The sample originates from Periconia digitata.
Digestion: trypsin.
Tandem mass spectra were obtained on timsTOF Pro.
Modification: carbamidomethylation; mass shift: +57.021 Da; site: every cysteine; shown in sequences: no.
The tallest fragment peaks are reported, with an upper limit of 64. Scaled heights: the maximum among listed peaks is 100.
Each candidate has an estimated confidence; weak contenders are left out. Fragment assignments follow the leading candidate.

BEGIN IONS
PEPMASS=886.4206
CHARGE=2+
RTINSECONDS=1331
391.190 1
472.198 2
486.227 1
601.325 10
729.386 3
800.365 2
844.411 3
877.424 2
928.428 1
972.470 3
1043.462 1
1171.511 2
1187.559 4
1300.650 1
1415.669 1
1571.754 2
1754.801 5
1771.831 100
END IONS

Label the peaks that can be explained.
* 391.19 = y3 +ESR
* 601.33 = y5 +PL
* 729.39 = y6 +Q
* 844.41 = y7 +D
* 972.47 = y8 +Q
* 1187.56 = y10 +SQ
* 1300.65 = y11 +L
* 1415.67 = y12 +D
* 1571.75 = y14 +GV
* 472.20 = b5
* 800.37 = b8 +LSQ
* 928.43 = b9 +Q
* 1043.46 = b10 +D
* 1171.51 = b11 +Q
* 877.42 = precursor-H2O²⁺
* 1771.83 = precursor

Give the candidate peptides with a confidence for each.
AEGVDLSQQDQPLESR
Estimated confidence: 99%

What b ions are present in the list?
b5, b8, b9, b10 and b11.

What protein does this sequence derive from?
Meiotic expression up-regulated protein 14 (PDIGIT_LOCUS8807, A0A9W4XWB3), residues 291 to 306.